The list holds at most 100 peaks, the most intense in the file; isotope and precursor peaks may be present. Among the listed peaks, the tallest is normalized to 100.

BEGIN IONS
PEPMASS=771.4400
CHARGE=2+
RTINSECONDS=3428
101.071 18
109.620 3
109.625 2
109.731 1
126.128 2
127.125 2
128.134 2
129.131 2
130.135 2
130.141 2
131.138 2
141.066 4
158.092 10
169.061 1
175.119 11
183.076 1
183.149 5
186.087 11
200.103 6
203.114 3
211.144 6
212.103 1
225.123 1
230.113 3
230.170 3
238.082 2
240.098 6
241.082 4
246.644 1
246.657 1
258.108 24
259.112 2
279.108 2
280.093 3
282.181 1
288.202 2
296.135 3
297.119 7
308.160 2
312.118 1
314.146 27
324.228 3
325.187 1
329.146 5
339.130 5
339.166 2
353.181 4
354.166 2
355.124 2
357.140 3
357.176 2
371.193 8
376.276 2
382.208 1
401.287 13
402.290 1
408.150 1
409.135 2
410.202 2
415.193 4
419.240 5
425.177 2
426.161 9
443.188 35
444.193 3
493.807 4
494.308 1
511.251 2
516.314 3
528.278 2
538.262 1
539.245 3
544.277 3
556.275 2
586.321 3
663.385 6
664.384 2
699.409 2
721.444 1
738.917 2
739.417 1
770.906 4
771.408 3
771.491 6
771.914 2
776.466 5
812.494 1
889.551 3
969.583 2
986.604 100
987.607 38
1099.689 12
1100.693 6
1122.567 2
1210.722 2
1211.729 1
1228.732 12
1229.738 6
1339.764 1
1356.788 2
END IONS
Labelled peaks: y1 +R at 175.119; y2 +I at 288.202; y3 +L at 401.287; y4 +D at 516.314; y5 +F at 663.385; y6 +L at 776.466; y7 +L at 889.551; y8 +P at 986.604; y8(2+) at 493.807; y9 +I at 1099.689; y10 +E at 1228.732; y11 +Q at 1356.788; b2 +NA at 186.087; b3 +Q at 314.146; b4 +E at 443.188; b5 +I at 556.275; y8-NH3 at 969.583; y10-H2O at 1210.722; y11-NH3 at 1339.764; b2-NH3 at 169.061; b3-H2O at 296.135; b3-NH3 at 297.119; b4-H2O at 425.177; b4-NH3 at 426.161; b5-H2O at 538.262; b5-NH3 at 539.245; a2 at 158.092; a4 at 415.193; a5 at 528.278; int(IP-CO) at 183.149; int(AQ) at 200.103; int(IP) at 211.144; int(QE-CO) at 230.113; int(QE-H2O) at 240.098; int(QE) at 258.108; int(IPL) at 324.228; int(AQE) at 329.146; int(QEI-H2O) at 353.181; int(QEI) at 371.193; int(PLLFD) at 586.321; int(PLLFDL) at 699.409; imm. Q at 101.071; reporter ion at 126.128; reporter ion at 127.125; reporter ion at 128.134; reporter ion at 129.131; reporter ion at 130.135; reporter ion at 130.141; reporter ion at 131.138; int(QE)+i at 259.112; y3+i at 402.290; b4+i at 444.193; y8(2+)+i at 494.308; y5+i at 664.384; y8+i at 987.607; y9+i at 1100.693; y10-H2O+i at 1211.729; y10+i at 1229.738
Candidates:
1. NAQEIPLLFDLIR, 0.99
Molecular formula: C71H116N18O20; Calculated monoisotopic mass: 1540.8613 Da; Matched intensity: 83%; Backbone bonds with an ion: 11 of 12; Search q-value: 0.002; Order taken from the database: N1-A2

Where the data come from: The material is from Oceanidesulfovibrio marinus. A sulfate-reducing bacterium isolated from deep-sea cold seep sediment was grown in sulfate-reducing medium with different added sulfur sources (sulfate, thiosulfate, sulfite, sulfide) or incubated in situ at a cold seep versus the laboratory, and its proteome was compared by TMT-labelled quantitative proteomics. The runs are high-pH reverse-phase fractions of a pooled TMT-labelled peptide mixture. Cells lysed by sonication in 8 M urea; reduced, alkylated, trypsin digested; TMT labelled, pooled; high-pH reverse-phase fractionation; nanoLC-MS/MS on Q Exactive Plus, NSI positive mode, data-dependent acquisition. Recorded for this sample: run type: fraction series; strain: CS1; material: cells. The protease here was trypsin. Data were collected with HCD fragmentation on Q Exactive Plus.